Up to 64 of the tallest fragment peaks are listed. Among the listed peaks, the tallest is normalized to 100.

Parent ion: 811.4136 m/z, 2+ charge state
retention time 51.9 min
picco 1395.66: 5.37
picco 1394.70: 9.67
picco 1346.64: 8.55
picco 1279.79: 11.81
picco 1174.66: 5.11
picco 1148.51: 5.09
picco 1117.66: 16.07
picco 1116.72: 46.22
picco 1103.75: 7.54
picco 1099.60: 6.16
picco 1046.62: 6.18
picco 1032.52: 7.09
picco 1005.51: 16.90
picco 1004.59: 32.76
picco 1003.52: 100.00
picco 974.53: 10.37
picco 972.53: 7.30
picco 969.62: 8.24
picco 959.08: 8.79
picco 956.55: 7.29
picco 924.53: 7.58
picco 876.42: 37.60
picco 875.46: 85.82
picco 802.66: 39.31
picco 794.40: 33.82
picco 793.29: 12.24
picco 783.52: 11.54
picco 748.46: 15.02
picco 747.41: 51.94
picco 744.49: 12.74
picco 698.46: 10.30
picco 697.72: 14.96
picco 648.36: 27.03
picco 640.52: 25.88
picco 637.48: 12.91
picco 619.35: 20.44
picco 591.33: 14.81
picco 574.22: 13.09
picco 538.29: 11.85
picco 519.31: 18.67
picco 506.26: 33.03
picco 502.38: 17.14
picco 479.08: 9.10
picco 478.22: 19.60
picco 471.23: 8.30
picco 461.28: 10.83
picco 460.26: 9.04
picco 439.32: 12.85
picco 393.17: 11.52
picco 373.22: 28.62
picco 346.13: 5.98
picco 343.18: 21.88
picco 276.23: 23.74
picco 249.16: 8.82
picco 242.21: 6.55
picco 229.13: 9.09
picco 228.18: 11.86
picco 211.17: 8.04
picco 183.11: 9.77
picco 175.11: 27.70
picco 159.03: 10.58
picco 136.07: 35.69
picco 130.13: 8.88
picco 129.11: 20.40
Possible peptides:
#1 GGLDYLKQVENETR (prob. 99%)
PTMs: none
Formula: C69H112N20O25
Calculated mass: 1620.8107 Da
Error: +1.2 ppm
Intensity explained: 67%
Cleavages seen: 9 of 13
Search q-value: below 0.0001
Protein match: Leucine zipper protein 1 (LUZP1, Q86V48)
Organism: Homo sapiens
Observed mass: 1620.813 Da
Fragment matches: 136.07 = Y immonium; 175.11 = y1; 211.17 = b3-NH3; 228.18 = b3; 276.23 = y2; 343.18 = b4; 478.22 = a5; 502.38 = y8^2; 506.26 = b5; 519.31 = y4; 591.33 = a6; 619.35 = b6; 640.52 = y10^2; 648.36 = y5; 747.41 = y6 or b7; 802.66 = precursor-H2O^2; 875.46 = y7; 876.42 = y7 isotope; 956.55 = b9-H2O; 974.53 = b9; 1003.52 = y8; 1004.59 = y8 isotope; 1099.60 = y9-NH3; 1103.75 = b10; 1116.72 = y9; 1117.66 = y9 isotope; 1279.79 = y10; 1346.64 = b12; 1394.70 = y11; 1395.66 = y11 isotope

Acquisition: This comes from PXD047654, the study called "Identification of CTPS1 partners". Derived from Homo sapiens. The sample: strain: HEK293T; material: cells; extract: GFP-Trap immunoprecipitate, on-bead tryptic digest. The proteins were cleaved with trypsin. Data were collected with HCD fragmentation on Orbitrap Fusion. Fragments were measured at unit resolution, so match them within 0.5 m/z.